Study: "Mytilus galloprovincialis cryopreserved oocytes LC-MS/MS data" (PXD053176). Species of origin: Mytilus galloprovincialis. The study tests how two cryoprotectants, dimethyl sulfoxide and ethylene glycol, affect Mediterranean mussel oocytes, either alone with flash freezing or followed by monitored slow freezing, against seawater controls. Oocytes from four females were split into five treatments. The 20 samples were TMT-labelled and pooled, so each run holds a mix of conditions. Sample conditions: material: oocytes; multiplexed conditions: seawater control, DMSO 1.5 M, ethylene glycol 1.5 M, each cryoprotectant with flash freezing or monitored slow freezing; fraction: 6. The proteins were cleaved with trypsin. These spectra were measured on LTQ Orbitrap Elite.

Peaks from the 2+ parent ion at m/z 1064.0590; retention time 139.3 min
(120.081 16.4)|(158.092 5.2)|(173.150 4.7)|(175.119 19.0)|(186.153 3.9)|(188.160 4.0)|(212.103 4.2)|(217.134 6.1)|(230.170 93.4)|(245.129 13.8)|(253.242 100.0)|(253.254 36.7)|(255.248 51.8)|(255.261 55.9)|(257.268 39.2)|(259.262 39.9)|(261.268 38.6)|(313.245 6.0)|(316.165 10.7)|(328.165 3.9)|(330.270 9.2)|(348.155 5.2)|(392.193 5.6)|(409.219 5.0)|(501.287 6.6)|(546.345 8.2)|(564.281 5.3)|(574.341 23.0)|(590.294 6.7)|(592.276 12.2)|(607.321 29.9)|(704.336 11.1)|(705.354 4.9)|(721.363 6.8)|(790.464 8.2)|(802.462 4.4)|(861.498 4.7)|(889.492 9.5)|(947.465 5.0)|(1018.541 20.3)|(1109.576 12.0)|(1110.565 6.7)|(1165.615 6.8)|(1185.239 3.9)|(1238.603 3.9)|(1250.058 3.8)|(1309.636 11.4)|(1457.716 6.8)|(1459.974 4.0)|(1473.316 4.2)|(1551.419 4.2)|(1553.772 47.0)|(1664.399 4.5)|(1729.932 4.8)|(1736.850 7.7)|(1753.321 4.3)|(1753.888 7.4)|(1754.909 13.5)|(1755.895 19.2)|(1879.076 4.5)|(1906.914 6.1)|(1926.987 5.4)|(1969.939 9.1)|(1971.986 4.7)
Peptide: TDK[+229.1629]PFAEFLQNPTFSR
Probability: 0.99
Modified residues: a TMT 6/10/11-plex tag on K3
Chemical formula: C95[13C]4H148N23[15N]O28
Monoisotopic mass: 2126.0999 Da
Mass error: +1.6 ppm
Backbone bonds with an ion: 8 of 15
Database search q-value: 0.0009
Protein: Oligomycin sensitivity conferral protein (MGAL_10B052237, A0A8B6F8A8)
Residues: 66-81
Protein's organism: Mytilus galloprovincialis
Observed mass: 2126.103 Da
Order not fixed by the main ion series: T1-K3, P4-A6, L9-Q10, P12-T13, F14-S15
Interpreted peaks:
(120.081 16.4) Imm-F|(158.092 5.2) y1-NH3|(173.150 4.7) unassigned|(175.119 19.0) y1|(186.153 3.9) unassigned|(188.160 4.0) unassigned|(212.103 4.2) unassigned|(217.134 6.1) unassigned|(230.170 93.4) whole tag|(245.129 13.8) unassigned|(253.242 100.0) unassigned|(253.254 36.7) unassigned|(255.248 51.8) unassigned|(255.261 55.9) unassigned|(257.268 39.2) unassigned|(259.262 39.9) unassigned|(261.268 38.6) unassigned|(313.245 6.0) unassigned|(316.165 10.7) int(PFA)|(328.165 3.9) unassigned|(330.270 9.2) unassigned|(348.155 5.2) int(FAE)|(392.193 5.6) y3-NH3|(409.219 5.0) y3|(501.287 6.6) unassigned|(546.345 8.2) a3|(564.281 5.3) unassigned|(574.341 23.0) b3|(590.294 6.7) y5-NH3|(592.276 12.2) int(PFAEF)|(607.321 29.9) y5|(704.336 11.1) y6-NH3|(705.354 4.9) unassigned|(721.363 6.8) y6|(790.464 8.2) unassigned|(802.462 4.4) unassigned|(861.498 4.7) a6|(889.492 9.5) b6|(947.465 5.0) unassigned|(1018.541 20.3) b7|(1109.576 12.0) y9|(1110.565 6.7) unassigned|(1165.615 6.8) b8|(1185.239 3.9) unassigned|(1238.603 3.9) y10|(1250.058 3.8) unassigned|(1309.636 11.4) unassigned|(1457.716 6.8) unassigned|(1459.974 4.0) unassigned|(1473.316 4.2) unassigned|(1551.419 4.2) unassigned|(1553.772 47.0) y13|(1664.399 4.5) unassigned|(1729.932 4.8) unassigned|(1736.850 7.7) unassigned|(1753.321 4.3) unassigned|(1753.888 7.4) unassigned|(1754.909 13.5) unassigned|(1755.895 19.2) unassigned|(1879.076 4.5) unassigned|(1906.914 6.1) unassigned|(1926.987 5.4) unassigned|(1969.939 9.1) unassigned|(1971.986 4.7) unassigned